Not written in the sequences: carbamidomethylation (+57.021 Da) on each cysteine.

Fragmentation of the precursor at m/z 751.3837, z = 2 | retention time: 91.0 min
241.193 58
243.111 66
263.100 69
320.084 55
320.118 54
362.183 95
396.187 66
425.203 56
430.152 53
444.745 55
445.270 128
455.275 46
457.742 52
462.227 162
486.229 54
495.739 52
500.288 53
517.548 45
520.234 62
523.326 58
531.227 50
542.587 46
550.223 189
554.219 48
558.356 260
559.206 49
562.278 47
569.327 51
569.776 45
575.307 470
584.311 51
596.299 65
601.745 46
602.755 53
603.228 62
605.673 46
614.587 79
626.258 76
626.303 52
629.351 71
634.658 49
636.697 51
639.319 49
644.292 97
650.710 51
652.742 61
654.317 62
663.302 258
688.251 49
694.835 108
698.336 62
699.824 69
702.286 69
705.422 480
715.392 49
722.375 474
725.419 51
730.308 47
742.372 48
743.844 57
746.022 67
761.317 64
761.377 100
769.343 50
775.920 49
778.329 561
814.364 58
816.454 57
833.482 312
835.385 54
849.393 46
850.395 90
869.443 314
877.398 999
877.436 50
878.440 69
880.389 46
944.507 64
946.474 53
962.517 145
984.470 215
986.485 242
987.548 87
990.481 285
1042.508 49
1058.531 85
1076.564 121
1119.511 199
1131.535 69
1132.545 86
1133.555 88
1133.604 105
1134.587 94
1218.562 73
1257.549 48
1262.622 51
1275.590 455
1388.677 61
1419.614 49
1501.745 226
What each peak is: 722.375 [y6] | 575.307 [y5] | 1275.590 [y11] | 869.443 [y7] | 1501.745 [p] | 984.470 [y8] | 462.227 [y4] | 694.835 [y12++] | 1133.555 [y9 13C2] | 1132.545 [y9 13C] | 1218.562 [y10] | 1131.535 [y9] | 1388.677 [y12] | 500.288 [b5-H2O] | 742.372 [p-H2O++]
Hits: {"LLGSFDFFITDAR": "confident"}
PTMs: none | Mass error: -5.6 ppm | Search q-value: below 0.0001 | Observed mass: 1500.753 Da | Order taken from the database: T10-R13

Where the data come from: Derived from Bos taurus. Sample conditions: strain: Holstein (donor dams); material: pooled embryos; setting: developed in vivo; time: blastocyst. Protease: trypsin. Mass spectrometer used: timsTOF Pro.